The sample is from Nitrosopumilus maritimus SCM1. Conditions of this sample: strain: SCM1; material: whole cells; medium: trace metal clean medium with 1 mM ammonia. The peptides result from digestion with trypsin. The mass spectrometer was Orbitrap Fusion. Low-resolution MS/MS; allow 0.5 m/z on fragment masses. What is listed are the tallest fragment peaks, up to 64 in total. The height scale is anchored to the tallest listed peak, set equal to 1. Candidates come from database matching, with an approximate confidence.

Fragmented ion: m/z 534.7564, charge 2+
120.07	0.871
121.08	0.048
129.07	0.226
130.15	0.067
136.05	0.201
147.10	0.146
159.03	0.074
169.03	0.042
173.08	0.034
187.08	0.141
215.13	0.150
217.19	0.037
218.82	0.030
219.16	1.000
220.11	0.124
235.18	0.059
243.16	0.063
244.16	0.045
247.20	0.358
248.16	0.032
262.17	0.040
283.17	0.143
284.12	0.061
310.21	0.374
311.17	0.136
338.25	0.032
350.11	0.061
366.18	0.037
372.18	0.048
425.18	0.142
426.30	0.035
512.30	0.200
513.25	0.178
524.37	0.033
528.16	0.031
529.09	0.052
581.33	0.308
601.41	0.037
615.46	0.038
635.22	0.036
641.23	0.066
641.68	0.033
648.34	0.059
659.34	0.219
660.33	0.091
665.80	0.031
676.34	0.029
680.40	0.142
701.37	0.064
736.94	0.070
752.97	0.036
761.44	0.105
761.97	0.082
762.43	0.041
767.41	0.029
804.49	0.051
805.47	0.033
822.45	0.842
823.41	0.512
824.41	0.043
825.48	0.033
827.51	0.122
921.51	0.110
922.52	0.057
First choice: FVYFSDYK (0.99)
Modified residues: none
Organism: Nitrosopumilus maritimus
Measured neutral mass: 1067.498 Da
Residues the ladder does not order: none
Peaks accounted for: 129.07 y1-H2O | 136.05 immonium Y | 147.10 y1 | 219.16 a2 | 247.20 b2 | 310.21 y2 | 425.18 y3 | 426.30 y3 isotope | 512.30 y4 | 659.34 y5 | 660.33 y5 isotope | 804.49 y6-H2O | 822.45 y6 | 823.41 y6 isotope | 921.51 y7